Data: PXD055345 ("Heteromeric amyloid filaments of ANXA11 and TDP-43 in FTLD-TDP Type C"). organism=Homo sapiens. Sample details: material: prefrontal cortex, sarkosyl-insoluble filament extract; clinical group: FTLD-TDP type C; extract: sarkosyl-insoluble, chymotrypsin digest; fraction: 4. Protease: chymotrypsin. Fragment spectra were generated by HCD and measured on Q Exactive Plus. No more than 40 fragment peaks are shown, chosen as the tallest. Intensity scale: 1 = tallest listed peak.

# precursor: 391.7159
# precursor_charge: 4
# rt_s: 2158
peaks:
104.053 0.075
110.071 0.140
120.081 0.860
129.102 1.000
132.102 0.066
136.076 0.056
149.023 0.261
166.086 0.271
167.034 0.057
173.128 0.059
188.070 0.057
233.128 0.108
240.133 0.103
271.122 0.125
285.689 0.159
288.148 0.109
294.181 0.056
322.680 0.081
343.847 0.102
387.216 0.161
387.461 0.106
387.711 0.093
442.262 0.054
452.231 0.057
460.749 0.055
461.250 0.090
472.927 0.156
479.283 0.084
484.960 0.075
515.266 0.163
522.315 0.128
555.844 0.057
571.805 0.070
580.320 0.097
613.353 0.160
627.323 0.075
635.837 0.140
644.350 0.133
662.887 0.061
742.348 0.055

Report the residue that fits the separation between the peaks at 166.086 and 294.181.
The spacing of 128.095 matches lysine (K), whose residue mass is 128.095.

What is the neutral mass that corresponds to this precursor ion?
1562.834 Da, which is the difference m/z − 1.00728 multiplied by 4.

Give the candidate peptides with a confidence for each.
MRLKDNRDLQKF
Match probability: 99%

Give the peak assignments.
y1 166.086
y2 294.181
y7++ 460.749
b2 288.148
b5 644.350
b5++ 322.680
b8++ 515.266
b8+++ 343.847
b9++ 571.805
b10++ 635.837
b2-NH3 271.122
b5-NH3 627.323
p-H2O++++ 387.216
p-NH3++++ 387.461
imm(M) 104.053
imm(F) 120.081
p-NH3++++ isotope 387.711

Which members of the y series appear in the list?
y1, y2 and y7.

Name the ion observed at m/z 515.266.
Peak m/z 515.266 -> b8++: the first 8 residues (MRLKDNRD), charge 2+.